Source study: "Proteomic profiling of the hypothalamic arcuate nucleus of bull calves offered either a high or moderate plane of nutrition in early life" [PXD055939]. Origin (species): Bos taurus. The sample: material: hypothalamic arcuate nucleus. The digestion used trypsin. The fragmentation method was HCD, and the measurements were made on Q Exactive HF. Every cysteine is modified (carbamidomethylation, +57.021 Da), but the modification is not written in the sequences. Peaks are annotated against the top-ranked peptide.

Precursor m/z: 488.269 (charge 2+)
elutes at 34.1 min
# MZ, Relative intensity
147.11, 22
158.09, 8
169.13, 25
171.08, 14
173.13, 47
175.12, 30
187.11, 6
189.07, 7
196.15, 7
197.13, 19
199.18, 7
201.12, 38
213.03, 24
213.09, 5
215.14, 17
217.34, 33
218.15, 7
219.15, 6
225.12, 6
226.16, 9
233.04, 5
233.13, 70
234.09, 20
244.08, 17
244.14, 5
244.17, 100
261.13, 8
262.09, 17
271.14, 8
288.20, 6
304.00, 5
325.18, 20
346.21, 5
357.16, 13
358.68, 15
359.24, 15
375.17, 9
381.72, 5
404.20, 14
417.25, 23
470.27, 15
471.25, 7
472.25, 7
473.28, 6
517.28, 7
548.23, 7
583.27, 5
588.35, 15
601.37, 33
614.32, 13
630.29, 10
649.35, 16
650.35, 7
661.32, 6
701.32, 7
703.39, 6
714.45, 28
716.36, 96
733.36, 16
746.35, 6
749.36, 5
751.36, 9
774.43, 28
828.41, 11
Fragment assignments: y1 147.11, y2 218.15, y3 346.21, y4 417.25, y6 601.37, y7 714.45, b2 262.09, b3 375.17, y2-NH3 201.12, y5-NH3 471.25, b2-H2O 244.08, b3-H2O 357.16, a2 234.09, int. AAQ 271.14
Candidates, best first:
1. CTLLAAQAK [0.99]
Chemical formula: C41H74N12O13S | Theoretical neutral mass: 974.5219 Da | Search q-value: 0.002 | Protein: Rabankyrin-5 (ANKFY1, A0A3Q1MD15) | Position in protein: 57-65